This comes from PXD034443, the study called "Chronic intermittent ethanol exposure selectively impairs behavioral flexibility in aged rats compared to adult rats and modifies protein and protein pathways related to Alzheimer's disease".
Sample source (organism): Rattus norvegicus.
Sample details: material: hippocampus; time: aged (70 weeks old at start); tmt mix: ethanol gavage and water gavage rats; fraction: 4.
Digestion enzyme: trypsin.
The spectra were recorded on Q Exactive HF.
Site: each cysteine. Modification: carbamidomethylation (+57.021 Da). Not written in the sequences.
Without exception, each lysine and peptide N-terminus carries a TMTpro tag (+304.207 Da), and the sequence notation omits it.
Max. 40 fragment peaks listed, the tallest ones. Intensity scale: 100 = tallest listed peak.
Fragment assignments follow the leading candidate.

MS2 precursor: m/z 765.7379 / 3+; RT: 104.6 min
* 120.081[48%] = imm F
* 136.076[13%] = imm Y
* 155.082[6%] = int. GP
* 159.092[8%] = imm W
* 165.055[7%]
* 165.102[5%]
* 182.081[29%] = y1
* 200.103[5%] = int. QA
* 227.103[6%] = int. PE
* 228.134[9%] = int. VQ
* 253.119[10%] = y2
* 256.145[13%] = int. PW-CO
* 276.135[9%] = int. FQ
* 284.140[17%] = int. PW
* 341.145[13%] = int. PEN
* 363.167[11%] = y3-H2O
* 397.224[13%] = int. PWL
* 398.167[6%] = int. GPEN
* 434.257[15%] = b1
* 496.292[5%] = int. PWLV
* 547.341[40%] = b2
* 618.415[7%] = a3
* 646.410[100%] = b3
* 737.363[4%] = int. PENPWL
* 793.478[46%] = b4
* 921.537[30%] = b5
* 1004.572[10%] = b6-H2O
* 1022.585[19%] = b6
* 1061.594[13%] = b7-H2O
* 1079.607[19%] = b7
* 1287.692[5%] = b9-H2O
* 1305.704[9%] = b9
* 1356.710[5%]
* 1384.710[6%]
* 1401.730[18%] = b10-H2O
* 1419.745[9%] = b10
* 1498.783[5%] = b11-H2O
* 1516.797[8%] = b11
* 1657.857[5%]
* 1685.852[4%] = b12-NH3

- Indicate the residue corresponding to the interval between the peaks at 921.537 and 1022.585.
  That is a gap of 101.048, so it matches threonine (T) (residue mass 101.048).

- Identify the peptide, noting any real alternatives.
  ELVFQTGPENPWLVQAY
Confidence in the match: 99%

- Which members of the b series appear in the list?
  b1, b2, b3, b4, b5, b6, b7, b9, b10 and b11.

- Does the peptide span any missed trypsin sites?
  Missed sites: 0.

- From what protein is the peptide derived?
  Endoplasmic reticulum metallopeptidase 1 (Ermp1, Q6UPR8), residues 280 to 296 (not unique: other genes encoding it, 1).

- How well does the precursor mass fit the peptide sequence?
  Against the calculated m/z of 765.7375, the error is +0.5 ppm.